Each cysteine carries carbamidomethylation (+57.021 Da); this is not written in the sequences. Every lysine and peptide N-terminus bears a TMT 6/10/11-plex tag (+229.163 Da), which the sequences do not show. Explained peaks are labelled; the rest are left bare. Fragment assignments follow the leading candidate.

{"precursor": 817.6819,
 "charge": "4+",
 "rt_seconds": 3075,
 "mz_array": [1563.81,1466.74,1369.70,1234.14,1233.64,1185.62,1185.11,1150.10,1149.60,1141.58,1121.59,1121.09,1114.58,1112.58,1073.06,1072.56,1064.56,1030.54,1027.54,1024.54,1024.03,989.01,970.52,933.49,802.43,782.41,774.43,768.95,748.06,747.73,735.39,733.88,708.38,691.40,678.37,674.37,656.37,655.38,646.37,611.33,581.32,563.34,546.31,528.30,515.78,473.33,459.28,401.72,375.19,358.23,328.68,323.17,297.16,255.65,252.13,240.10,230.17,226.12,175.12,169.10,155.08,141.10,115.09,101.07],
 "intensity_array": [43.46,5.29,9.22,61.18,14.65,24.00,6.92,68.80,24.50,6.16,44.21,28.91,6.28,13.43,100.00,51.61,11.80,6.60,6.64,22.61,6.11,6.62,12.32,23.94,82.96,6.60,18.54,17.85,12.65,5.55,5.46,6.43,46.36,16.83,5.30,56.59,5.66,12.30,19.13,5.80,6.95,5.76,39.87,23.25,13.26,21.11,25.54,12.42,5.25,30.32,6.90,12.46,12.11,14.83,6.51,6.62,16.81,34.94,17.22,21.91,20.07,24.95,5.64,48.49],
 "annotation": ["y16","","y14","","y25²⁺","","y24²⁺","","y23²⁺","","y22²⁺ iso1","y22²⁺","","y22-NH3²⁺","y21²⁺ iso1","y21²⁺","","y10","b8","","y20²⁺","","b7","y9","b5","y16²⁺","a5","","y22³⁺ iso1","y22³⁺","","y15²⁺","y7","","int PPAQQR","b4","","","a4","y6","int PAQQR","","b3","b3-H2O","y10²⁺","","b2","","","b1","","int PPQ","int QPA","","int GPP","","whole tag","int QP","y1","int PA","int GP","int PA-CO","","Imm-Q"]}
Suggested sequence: QTSQQPAGPPAQQRPPPQGGPPQPGPGPQR, probability 0.99
Monoisotopic mass: 3266.6860 Da
Mass error: +3.8 ppm
Backbone bonds with an ion: 18 of 29
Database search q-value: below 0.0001
From protein: Synapsin-1 (Syn1, O88935)
Location: 447-476
Residues the ladder does not order: A11-R14, P17-G20, P22-Q23, G25-Q29

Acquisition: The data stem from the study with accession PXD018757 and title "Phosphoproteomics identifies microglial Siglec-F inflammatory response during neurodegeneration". Taxonomy: Mus musculus. Experimental condition: method: TMT labelled, phosphopeptide enrichment, LC-MS/MS. The peptides result from digestion with trypsin. Ions fragmented via HCD.